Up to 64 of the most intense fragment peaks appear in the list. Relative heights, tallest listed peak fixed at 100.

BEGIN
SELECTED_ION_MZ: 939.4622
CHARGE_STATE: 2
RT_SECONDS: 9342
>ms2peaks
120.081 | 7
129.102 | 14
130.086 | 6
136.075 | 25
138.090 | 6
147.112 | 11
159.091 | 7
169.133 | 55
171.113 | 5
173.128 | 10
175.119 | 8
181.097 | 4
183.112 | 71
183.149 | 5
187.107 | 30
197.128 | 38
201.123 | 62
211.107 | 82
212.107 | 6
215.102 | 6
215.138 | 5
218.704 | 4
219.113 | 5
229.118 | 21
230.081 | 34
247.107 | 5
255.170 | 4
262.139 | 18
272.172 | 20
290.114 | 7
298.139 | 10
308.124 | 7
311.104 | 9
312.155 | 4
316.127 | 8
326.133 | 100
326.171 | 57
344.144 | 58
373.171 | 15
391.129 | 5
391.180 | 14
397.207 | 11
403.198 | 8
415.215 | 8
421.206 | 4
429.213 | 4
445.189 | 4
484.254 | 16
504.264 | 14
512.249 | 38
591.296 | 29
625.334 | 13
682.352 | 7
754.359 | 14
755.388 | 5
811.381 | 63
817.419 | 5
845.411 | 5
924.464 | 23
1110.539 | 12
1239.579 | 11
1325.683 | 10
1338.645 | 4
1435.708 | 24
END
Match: EVDVPVEWIGYSIEDK
Assignment confidence: 99%
Mods: none
Calculated monoisotopic mass: 1876.9095 Da
Mass error: +0.2 ppm
Intensity explained: 76%
Bond coverage: 14 of 15
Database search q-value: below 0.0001
Taxon: Proteus mirabilis
Neutral mass: 1876.910 Da
Peak labels:
- 326.133: b3-H2O
- 211.107: b2-H2O
- 811.381: y7
- 201.123: a2
- 344.144: b3
- 326.171: internal PVE
- 169.133: internal VP-CO
- 512.249: internal PVEW
- 197.128: internal VP
- 187.107: internal VD-CO
- 591.296: y5
- 136.075: Y immonium
- 1435.708: y12
- 924.464: y8
- 229.118: b2
- 262.139: y2
- 373.171: y3-H2O
- 391.180: y3
- 129.102: y1-H2O
- 754.359: y6
- 504.264: y4
- 625.334: internal PVEWI
- 1110.539: y9
- 147.112: y1
- 1239.579: y10
- 316.127: internal EW
- 159.091: W immonium
- 682.352: internal PVEWIG
- 290.114: internal GYS-H2O
- 308.124: internal GYS
- 130.086: y1-NH3
- 215.102: internal VD
- 171.113: internal IG
- 421.206: internal IGYS
- 312.155: internal DVP
- 1338.645: y11
- 429.213: internal EWI
- 445.189: internal SIED

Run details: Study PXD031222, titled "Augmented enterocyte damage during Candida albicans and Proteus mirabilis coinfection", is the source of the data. The study covers Candida albicans and Proteus mirabilis HI4320. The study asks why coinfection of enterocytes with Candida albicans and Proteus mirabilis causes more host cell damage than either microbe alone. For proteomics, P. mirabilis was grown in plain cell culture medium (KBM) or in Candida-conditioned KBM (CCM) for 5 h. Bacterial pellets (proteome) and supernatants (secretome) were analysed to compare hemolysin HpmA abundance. Sample conditions: strain: HI4320; medium: KBM cell culture medium; treatment: none (unconditioned medium); time: 5 h. Digestion of the proteins employed trypsin. Which instrument? Q Exactive HF.